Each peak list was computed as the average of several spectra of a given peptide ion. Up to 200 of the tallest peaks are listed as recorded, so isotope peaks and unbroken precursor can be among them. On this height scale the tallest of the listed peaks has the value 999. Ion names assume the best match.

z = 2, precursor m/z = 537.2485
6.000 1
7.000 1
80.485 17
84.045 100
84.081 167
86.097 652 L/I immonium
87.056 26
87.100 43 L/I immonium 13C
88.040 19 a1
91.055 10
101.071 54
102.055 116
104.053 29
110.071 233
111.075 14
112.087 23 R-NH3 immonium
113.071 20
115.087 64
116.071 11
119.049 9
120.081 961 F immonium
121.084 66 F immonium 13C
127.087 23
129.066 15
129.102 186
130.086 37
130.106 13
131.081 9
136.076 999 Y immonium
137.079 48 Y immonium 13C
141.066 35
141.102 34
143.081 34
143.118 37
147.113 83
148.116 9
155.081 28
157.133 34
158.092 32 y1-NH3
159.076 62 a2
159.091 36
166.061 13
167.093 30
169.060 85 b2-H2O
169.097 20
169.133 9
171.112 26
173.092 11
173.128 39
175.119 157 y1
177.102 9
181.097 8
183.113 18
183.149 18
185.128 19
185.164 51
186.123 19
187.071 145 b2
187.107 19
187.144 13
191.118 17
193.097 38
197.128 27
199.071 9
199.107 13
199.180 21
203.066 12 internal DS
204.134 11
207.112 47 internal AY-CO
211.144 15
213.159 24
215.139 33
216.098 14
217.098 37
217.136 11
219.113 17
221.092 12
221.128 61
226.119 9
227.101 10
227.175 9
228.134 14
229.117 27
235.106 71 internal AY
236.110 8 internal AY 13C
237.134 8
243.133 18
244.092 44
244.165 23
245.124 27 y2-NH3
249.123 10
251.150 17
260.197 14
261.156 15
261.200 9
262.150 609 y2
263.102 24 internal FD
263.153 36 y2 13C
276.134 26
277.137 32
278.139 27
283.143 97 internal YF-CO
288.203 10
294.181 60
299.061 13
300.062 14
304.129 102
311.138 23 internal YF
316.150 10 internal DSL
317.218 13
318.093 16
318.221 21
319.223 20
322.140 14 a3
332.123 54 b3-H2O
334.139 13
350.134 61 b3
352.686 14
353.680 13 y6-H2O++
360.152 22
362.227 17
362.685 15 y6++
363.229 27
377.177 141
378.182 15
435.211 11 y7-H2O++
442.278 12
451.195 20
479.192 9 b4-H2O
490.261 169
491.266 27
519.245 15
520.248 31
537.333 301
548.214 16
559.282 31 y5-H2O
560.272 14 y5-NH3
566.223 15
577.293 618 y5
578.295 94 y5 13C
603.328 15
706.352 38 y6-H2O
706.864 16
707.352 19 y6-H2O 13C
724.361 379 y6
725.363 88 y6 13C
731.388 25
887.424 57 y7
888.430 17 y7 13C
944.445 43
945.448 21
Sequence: DAYFDSLSR
Confidence: 0.95
Lower-ranked matches: n/a
Modifications: none
Elemental formula: C47H68N12O17
Intensity explained: 61%
Backbone bonds with an ion: 5 of 8
Order taken from the database: D1-A2, D5-L7

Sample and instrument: Biological source: Escherichia coli. Fragmentation = HCD.